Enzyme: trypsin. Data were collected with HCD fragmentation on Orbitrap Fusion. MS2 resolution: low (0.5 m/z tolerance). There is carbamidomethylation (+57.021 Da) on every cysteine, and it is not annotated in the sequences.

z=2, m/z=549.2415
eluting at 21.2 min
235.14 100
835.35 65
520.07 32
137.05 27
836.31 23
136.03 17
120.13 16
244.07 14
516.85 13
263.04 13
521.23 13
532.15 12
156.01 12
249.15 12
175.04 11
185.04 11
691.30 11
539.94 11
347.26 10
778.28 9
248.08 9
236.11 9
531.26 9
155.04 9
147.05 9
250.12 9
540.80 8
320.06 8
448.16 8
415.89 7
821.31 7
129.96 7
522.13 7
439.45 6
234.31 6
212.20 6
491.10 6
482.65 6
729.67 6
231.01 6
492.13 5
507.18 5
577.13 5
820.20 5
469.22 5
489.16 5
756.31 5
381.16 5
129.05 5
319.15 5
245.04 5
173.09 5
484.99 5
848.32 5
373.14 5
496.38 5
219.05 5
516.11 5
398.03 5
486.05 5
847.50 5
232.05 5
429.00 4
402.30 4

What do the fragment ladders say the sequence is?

The precursor at m/z 549.2415 with charge 2+ has a neutral mass of 1096.468 Da.

y ladder (C-terminus first), start = water + proton (19.018):
y1 147.05: +128.03 = K/Q
y2 248.08: +101.03 = T
y3 319.15: +71.07 = A
y4 448.16: +129.01 = E
y6 691.30: +243.14 = tentatively D + K/Q, or E + N, or G + W, or R + S, order unknown
y7 778.28: +86.98 = S
y8 835.35: +57.07 = G
Interval from the last y ion to the full peptide (MH+): 262.13 = tentatively D + F, or D + M(+15.99), or M + M, or V + Y, order unknown

Reading the b ions from the N-terminus, with a proton (1.007) as the start:
b2 263.04: +262.03 = tentatively D + F, or D + M(+15.99), or M + M, or V + Y, order unknown
b3 320.06: +57.02 = G

Result: [262.03 Da]GS[243.14 Da]EAT(K/Q), incomplete where a mass is shown.

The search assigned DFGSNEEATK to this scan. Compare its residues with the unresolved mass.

262.03 Da is DF, whose residues add up to 262.095.
243.14 Da is NE, whose residues add up to 243.086.
The whole peptide comes to 1096.467 Da, against 1096.468 measured.

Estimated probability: 99%
Explained peaks: imm. F at 120.13, y1-H2O at 129.05, y1-NH3 at 129.96, y1 at 147.05, y2-NH3 at 231.01, a2 at 235.14, y2 at 248.08, b2 at 263.04, y3 at 319.15, b3 at 320.06, y4 at 448.16, y6 at 691.30, y7 at 778.28, y8 at 835.35, y8 M+1 at 836.31